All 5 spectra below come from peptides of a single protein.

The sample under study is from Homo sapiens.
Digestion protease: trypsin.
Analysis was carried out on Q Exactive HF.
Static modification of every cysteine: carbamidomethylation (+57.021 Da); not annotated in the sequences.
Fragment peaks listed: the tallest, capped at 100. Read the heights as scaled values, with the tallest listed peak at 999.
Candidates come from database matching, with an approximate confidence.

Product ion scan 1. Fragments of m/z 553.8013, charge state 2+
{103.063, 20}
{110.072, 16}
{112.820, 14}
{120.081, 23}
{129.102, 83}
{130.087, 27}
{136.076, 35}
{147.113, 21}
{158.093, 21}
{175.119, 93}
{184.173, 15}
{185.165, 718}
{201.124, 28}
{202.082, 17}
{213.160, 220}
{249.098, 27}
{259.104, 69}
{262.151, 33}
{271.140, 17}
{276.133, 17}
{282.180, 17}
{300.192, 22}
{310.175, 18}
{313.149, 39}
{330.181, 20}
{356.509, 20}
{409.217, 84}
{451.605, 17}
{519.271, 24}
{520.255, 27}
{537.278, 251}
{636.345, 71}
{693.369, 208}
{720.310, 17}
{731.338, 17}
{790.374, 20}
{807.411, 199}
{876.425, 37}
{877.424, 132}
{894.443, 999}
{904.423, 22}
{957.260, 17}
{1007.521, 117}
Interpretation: VLSNGVQFSR
Conf.: almost certain
Labelled peaks: {"120.08": "immonium F", "158.09": "y1-NH3", "175.12": "y1", "185.17": "a2", "201.12": "internal LS", "202.08": "internal SN", "213.16": "b2", "259.10": "internal SNG", "262.15": "y2", "271.14": "internal NGV", "276.13": "internal QF", "282.18": "b3-H2O", "300.19": "b3", "409.22": "y3", "519.27": "y4-H2O", "520.26": "y4-NH3", "537.28": "y4", "636.35": "y5", "693.37": "y6", "807.41": "y7", "876.43": "y8-H2O", "877.42": "y8-NH3", "894.44": "y8", "1007.52": "y9"}

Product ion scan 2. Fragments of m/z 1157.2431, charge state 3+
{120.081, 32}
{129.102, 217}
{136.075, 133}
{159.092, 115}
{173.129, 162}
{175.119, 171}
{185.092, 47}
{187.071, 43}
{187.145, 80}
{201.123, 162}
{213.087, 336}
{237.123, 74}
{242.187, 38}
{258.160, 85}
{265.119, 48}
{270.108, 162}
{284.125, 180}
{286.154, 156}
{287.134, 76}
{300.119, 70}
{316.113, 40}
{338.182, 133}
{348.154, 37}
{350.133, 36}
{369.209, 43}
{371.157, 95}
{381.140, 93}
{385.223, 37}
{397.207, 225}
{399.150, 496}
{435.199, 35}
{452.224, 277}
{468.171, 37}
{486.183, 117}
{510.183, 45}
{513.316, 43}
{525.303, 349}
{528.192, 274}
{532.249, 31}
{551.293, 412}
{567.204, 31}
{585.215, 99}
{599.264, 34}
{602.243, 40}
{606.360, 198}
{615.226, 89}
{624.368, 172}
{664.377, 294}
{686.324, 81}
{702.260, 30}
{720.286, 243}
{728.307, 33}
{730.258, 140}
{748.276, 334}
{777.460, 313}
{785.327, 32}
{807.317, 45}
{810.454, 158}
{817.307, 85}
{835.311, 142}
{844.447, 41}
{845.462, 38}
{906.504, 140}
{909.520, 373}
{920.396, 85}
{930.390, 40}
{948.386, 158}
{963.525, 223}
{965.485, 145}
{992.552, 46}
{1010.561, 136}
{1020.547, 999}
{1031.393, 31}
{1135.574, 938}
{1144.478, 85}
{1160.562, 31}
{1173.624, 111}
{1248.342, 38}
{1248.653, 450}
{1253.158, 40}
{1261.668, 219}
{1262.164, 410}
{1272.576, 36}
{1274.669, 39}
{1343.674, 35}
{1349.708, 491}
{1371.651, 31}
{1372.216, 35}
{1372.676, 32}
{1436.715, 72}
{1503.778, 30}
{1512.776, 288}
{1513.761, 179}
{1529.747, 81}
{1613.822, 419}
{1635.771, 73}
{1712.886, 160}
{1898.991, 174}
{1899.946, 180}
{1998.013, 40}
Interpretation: ISPDGEEGYPGELKVWVTYTLDGGELIVNYR
Conf.: almost certain
Labelled peaks: {"136.08": "immonium Y", "159.09": "immonium W", "173.13": "a2", "175.12": "y1", "185.09": "internal SP", "187.07": "internal GE", "201.12": "b2", "213.09": "internal PD", "237.12": "internal TY-CO", "242.19": "internal LK", "258.16": "internal VW-CO", "265.12": "internal TY", "270.11": "internal PDG", "284.13": "internal PGE", "286.15": "internal VW", "300.12": "internal SPD", "316.11": "internal GEE", "338.18": "y2", "350.13": "internal EGY", "385.22": "internal VWV", "397.21": "internal PGEL", "399.15": "internal PDGE", "435.20": "y3-NH3", "452.22": "y3", "513.32": "internal KVWV", "525.30": "internal PGELK", "528.19": "internal PDGEE", "551.29": "y4", "585.22": "internal PDGEEG", "599.26": "b6", "624.37": "internal PGELKV", "664.38": "y5", "728.31": "b7", "777.46": "y6", "785.33": "b8", "906.50": "y7", "920.40": "a9", "930.39": "b9-H2O", "948.39": "b9", "963.53": "y8", "1020.55": "y9", "1135.57": "y10", "1248.65": "y11", "1253.16": "y22-NH3²⁺", "1261.67": "y22²⁺", "1262.16": "y22²⁺ 13C", "1349.71": "y12", "1512.78": "y13", "1613.82": "y14", "1712.89": "y15", "1998.01": "y17"}

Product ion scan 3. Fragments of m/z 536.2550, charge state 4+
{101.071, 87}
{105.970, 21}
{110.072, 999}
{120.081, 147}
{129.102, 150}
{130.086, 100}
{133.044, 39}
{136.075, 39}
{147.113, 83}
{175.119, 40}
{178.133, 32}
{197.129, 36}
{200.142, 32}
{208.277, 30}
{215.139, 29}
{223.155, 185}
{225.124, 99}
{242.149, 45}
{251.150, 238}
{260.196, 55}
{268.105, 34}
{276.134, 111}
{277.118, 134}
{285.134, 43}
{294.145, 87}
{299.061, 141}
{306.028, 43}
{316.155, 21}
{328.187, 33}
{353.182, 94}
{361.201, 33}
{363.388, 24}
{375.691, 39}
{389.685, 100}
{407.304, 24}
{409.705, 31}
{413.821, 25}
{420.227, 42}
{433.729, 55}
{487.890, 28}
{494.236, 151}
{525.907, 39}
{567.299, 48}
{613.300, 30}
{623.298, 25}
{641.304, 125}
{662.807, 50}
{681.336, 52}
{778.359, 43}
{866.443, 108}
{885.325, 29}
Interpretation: HLQDFHLNGFDHNFCLK
Conf.: almost certain
Labelled peaks: {"101.07": "immonium Q", "110.07": "immonium H", "120.08": "immonium F", "129.10": "y1-H2O", "130.09": "y1-NH3", "133.04": "immonium C(cam)", "147.11": "y1", "223.16": "a2", "242.15": "internal LQ", "251.15": "b2", "260.20": "y2", "285.13": "internal FH", "361.20": "b3-H2O", "389.69": "b6²⁺", "409.71": "y6²⁺", "420.23": "y3", "487.89": "b12³⁺", "494.24": "b4", "525.91": "b13³⁺", "567.30": "y4", "623.30": "b5-H2O", "641.30": "b5", "662.81": "b11²⁺", "681.34": "y5", "778.36": "b6"}

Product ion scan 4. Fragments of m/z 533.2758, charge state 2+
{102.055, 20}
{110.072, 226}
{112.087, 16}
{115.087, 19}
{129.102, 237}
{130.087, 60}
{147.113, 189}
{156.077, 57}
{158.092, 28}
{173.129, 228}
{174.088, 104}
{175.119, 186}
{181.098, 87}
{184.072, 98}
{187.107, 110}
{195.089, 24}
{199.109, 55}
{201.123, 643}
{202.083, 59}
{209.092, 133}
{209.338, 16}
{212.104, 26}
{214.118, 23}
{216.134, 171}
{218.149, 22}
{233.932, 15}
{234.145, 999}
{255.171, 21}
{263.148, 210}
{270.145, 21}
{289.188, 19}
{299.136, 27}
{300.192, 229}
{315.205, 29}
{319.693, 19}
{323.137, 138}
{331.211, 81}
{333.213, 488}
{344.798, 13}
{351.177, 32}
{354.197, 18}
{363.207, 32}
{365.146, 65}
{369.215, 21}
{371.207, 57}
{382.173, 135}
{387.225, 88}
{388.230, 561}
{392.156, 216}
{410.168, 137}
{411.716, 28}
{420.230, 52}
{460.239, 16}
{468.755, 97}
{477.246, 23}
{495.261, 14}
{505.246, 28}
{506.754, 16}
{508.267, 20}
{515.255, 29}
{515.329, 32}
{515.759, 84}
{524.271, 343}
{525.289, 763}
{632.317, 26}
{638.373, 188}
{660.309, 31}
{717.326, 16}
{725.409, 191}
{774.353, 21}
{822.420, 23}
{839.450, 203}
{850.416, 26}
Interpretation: EPNSLHGGVR
Conf.: almost certain
Labelled peaks: {"102.06": "a1", "110.07": "immonium H", "112.09": "immonium R-NH3", "158.09": "y1-NH3", "173.13": "internal SL-CO", "174.09": "internal NS-CO", "175.12": "y1", "184.07": "internal NS-H2O", "195.09": "internal HG", "199.11": "a2", "201.12": "internal SL", "202.08": "internal NS", "209.09": "b2-H2O", "212.10": "internal PN", "214.12": "internal GGV", "263.15": "y5²⁺", "299.14": "internal PNS", "319.69": "y6²⁺", "323.14": "b3-H2O", "331.21": "y3", "351.18": "internal HGGV", "354.20": "y7-H2O²⁺", "363.21": "y7²⁺", "371.21": "y4-NH3", "388.23": "y4", "410.17": "b4-H2O", "411.72": "y8-NH3²⁺", "420.23": "y8²⁺", "460.24": "y9-NH3²⁺", "468.76": "y9²⁺", "508.27": "y5-NH3", "524.27": "p-H2O²⁺", "525.29": "y5", "638.37": "y6", "660.31": "b6-H2O", "717.33": "b7-H2O", "725.41": "y7", "774.35": "b8-H2O", "822.42": "y8-NH3", "839.45": "y8"}

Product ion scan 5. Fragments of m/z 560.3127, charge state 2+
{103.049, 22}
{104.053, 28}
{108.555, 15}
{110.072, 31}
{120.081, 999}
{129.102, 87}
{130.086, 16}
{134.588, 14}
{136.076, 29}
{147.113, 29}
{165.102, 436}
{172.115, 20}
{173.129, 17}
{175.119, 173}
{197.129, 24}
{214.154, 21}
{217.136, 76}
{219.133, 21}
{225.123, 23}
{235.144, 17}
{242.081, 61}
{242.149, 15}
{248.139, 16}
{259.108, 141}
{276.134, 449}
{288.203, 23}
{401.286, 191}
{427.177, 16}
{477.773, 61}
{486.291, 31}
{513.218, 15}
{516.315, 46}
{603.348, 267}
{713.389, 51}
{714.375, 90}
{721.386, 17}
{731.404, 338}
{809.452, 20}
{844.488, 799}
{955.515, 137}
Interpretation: FQLQSDLLR
Conf.: almost certain
Labelled peaks: {"120.08": "immonium F", "175.12": "y1", "214.15": "internal QL-CO", "242.15": "internal QL", "248.14": "a2", "259.11": "b2-NH3", "276.13": "b2", "288.20": "y2", "401.29": "y3", "477.77": "y8-H2O²⁺", "516.32": "y4", "603.35": "y5", "713.39": "y6-H2O", "714.38": "y6-NH3", "731.40": "y6", "844.49": "y7", "955.52": "y8-NH3"}

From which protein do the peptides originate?
Galactose mutarotase (GALM, Q96C23).

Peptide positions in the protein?
FQLQSDLLR (22-30), EPNSLHGGVR (102-111), VLSNGVQFSR (122-131), ISPDGEEGYPGELKVWVTYTLDGGELIVNYR (132-162), HLQDFHLNGFDHNFCLK (233-249).

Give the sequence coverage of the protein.
They account for 77 of the protein's 342 residues (23%).